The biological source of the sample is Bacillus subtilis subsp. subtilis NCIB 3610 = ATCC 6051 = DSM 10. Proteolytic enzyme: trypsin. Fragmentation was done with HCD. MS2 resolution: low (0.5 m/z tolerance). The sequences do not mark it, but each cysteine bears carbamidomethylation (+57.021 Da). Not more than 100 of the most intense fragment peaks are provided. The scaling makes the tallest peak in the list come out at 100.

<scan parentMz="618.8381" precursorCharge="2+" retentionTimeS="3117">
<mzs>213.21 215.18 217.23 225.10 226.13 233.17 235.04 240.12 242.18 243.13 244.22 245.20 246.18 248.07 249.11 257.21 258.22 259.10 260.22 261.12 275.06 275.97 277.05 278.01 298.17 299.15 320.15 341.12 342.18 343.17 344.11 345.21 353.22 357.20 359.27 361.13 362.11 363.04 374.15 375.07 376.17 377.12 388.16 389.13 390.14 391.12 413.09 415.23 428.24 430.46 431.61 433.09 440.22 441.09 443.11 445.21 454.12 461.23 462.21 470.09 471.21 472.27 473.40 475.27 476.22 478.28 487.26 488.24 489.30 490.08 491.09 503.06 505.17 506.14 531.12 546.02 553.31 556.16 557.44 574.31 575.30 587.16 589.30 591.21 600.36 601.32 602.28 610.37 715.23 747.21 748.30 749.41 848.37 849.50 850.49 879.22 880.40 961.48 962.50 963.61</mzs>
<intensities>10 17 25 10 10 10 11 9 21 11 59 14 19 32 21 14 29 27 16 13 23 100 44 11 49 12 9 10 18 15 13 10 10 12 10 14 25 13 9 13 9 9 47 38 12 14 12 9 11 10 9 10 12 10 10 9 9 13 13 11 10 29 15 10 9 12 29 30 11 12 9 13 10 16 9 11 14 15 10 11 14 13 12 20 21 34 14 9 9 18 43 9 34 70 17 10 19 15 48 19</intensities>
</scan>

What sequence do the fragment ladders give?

Precursor m/z 618.8381, charge 2+, neutral mass 1235.662 Da.

Here is the y series, read from the C-terminus and starting from water plus a proton (19.018):
y2 275.06: +256.04 = a mass that would fit K/Q + K/Q
y3 388.16: +113.10 = L/I
y4 487.26: +99.10 = V
y5 600.36: +113.10 = L/I
y7 848.37: +248.01 = maybe F + T, or M(+15.99) + T; order not shown
y8 961.48: +113.11 = L/I
Between the last y ion and the whole peptide (MH+): 275.19 = maybe C(+57.02) + D, or F + K/Q, or K/Q + M(+15.99); order not shown

The b ions, taken from the N-terminus, build up from a proton (1.007):
b2 275.97: +274.96 = maybe C(+57.02) + D, or F + K/Q, or K/Q + M(+15.99); order not shown
b4 490.08: +214.11 = maybe D + V, or L/I + T; order not shown
b? 849.50: +359.42 = a gap that this step does not resolve
b? 962.50: +113.00 = L/I
Going from the last b ion to the whole peptide (MH+ minus water): 256.16 = a mass that would fit K/Q + K/Q

Given the precursor mass, the b ion at 490.08 and the y ion at 848.37 break bonds that are 100.77 apart: T
Given the precursor mass, the b ion at 490.08 and the y ion at 600.36 break bonds that are 147.24 apart: F

Partial sequence: <gap 274.96>LTFLVL<gap 256.04>. L = Leu or Ile.

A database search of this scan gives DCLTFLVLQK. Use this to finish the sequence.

274.96 Da is DC[Carbamidomethyl], whose residues add up to 275.058.
256.04 Da is QK, whose residues add up to 256.154.
Whole peptide: calculated 1235.658 Da, measured 1235.662.

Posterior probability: 99%
Annotation: 248.07 [a2], 275.06 [y2], 275.97 [b2], 361.13 [a3], 388.16 [y3], 487.26 [y4], 490.08 [b4], 600.36 [y5], 848.37 [y7], 849.50 [b7], 850.49 [b7 13C], 961.48 [y8], 962.50 [b8], 963.61 [b8 13C]